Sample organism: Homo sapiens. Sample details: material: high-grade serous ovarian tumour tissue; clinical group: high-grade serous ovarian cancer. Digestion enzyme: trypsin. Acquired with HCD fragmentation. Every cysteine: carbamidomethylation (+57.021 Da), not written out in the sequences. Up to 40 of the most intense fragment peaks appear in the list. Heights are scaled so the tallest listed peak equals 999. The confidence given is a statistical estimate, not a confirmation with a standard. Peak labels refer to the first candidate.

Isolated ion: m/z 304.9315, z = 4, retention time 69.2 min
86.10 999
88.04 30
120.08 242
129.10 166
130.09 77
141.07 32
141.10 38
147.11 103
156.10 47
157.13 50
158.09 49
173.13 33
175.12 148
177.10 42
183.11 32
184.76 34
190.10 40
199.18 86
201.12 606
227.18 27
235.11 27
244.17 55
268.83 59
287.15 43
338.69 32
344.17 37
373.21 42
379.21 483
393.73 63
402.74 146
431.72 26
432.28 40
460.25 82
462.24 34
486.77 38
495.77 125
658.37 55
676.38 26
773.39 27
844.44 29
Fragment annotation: 86.10 immonium L/I, 120.08 immonium F, 129.10 y1-H2O+, 402.74 y6++, 495.77 y8++, 147.11 y1+, 199.18 a2+, 460.25 y7++, 130.09 y1-NH3+, 393.73 y6-H2O++, 268.83 y6+++, 373.21 y3+, 486.77 y8-H2O++, 88.04 immonium D, 227.18 b2+
Proposed peptides: {"LLADFRKPEK": "99%"}
PTMs: none
Monoisotopic mass: 1215.6976 Da
Precursor error: -0.5 ppm
Backbone bonds with an ion: 5 of 9
Taxon: Homo sapiens
Measured neutral mass: 1215.697 Da